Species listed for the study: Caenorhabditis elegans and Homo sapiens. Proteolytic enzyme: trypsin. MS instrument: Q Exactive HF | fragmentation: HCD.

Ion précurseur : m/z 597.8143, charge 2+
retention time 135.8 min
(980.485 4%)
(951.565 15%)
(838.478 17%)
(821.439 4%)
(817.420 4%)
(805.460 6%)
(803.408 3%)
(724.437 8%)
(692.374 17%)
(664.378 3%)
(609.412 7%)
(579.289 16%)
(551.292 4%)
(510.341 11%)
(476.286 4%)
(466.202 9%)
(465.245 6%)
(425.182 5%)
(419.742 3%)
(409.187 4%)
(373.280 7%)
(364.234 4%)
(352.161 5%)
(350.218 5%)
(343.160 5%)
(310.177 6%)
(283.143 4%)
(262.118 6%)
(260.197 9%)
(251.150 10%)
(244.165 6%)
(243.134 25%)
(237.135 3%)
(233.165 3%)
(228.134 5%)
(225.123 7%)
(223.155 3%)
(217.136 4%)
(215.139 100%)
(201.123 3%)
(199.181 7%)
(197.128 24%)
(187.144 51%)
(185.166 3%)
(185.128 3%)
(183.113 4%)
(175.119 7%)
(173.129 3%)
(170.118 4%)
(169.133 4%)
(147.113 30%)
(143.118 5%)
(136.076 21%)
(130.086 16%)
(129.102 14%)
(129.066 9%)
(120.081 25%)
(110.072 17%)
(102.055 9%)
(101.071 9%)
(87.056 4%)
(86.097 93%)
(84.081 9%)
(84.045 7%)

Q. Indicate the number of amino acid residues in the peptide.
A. 9 residues.

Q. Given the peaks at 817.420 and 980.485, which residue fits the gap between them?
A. The step is 163.065; tyrosine (Y) has residue mass 163.063 and matches it.

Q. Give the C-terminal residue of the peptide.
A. Lysine, symbol K.

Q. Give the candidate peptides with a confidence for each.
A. TLYFNFVYK
How sure: confident
Other possibilities: n/a

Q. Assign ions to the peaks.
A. 84.081 -> imm. K-NH3; 86.097 -> imm. L/I; 87.056 -> imm. N; 120.081 -> imm. F; 129.102 -> y1-H2O; 130.086 -> y1-NH3; 136.076 -> imm. Y; 147.113 -> y1; 187.144 -> a2; 197.128 -> b2-H2O; 215.139 -> b2; 262.118 -> FN internal; 310.177 -> y2; 409.187 -> FNF internal; 425.182 -> YFN internal; 817.420 -> y6; 980.485 -> y7

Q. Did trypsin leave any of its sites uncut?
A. None present.

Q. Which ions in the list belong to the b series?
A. b2.

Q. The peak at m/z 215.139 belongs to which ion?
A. The peak at m/z 215.139 comes from b2, that is, the first 2 residues (TL), charge 1+.

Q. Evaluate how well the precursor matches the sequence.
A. Calc. m/z 597.8133, error +1.6 ppm.